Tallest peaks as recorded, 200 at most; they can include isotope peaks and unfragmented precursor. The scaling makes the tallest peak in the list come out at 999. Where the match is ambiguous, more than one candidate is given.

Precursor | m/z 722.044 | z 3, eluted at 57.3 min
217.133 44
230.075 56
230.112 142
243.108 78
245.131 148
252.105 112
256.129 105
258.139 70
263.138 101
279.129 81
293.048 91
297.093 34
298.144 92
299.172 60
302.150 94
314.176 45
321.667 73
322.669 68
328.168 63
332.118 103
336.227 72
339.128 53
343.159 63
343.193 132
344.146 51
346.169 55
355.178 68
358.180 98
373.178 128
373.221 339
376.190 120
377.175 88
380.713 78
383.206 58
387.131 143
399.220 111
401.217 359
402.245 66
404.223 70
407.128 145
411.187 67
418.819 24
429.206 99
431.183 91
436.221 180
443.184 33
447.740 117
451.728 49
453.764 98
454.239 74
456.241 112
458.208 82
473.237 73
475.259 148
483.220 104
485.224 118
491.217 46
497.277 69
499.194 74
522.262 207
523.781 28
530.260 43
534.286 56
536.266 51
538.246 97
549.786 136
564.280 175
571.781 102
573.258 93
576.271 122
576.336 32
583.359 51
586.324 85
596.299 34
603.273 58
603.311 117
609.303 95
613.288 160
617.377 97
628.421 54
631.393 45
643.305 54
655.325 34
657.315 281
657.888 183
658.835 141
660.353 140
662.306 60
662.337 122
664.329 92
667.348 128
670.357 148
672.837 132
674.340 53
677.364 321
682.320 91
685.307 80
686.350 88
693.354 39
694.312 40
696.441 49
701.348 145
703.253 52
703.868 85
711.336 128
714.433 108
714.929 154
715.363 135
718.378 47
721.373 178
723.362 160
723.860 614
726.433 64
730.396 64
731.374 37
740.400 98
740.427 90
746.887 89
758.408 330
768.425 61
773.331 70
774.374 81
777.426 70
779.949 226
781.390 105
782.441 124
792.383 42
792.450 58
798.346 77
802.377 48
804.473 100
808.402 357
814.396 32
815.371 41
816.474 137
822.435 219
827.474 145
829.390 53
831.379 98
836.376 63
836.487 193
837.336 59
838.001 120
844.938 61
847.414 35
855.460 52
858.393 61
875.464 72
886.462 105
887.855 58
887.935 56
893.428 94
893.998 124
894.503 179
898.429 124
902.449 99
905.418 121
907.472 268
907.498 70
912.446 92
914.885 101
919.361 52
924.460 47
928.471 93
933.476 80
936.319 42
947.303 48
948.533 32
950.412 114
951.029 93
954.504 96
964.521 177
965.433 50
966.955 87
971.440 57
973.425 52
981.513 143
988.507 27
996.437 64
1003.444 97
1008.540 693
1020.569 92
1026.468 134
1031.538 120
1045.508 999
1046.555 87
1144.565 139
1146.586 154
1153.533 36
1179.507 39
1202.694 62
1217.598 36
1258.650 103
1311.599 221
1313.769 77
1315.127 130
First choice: ARPEVNNLSYLVMLQAMSK
Estimated confidence: 0.90
Could also be: none found
PTMs: none
Molecular formula: C94H158N26O28S2
Monoisotopic mass: 2163.1180 Da
Explained intensity: 11%
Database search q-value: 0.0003
Precursor neutral mass: 2163.110 Da
Matched peaks:
* 808.402 = y7+
* 677.364 = y6+
* 907.472 = y8+
* 436.221 = y4+
* 564.280 = y5+
* 670.357 = b12-NH3++
* 981.513 = b9+
* 1144.565 = b10+
* 667.348 = b6+
* 447.740 = b8++
* 781.390 = b7+
* 1020.569 = y9+
* 454.239 = b4+

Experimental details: The sample derives from Arabidopsis thaliana. The sample: extract: IgG bead affinity purification, in-gel tryptic digest. The protease used was trypsin. The mass spectrometer used for acquisition was maXis.